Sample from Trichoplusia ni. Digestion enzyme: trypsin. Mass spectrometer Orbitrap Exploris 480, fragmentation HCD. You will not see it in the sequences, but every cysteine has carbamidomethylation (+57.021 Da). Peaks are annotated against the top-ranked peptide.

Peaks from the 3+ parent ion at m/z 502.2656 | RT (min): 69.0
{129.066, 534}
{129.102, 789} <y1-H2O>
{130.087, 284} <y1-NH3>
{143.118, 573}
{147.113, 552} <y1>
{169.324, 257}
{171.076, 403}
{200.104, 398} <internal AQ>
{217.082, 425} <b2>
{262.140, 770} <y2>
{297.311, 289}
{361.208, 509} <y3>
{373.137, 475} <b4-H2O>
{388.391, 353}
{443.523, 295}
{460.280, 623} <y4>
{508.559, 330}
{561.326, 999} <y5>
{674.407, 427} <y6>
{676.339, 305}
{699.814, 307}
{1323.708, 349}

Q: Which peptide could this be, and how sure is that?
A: {"TDSSLAQQLTVVDK": "99%"}

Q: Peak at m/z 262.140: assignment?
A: The signal at m/z 262.140 corresponds to y2, namely the last 2 residues (DK), charge 1+.

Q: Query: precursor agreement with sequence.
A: The deviation from the calculated m/z of 502.2666 is -2.0 ppm.

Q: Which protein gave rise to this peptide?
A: Protein 4.1 homolog isoform X1 (LOC113494423, A0A7E5VJS5), residues 1085 to 1098.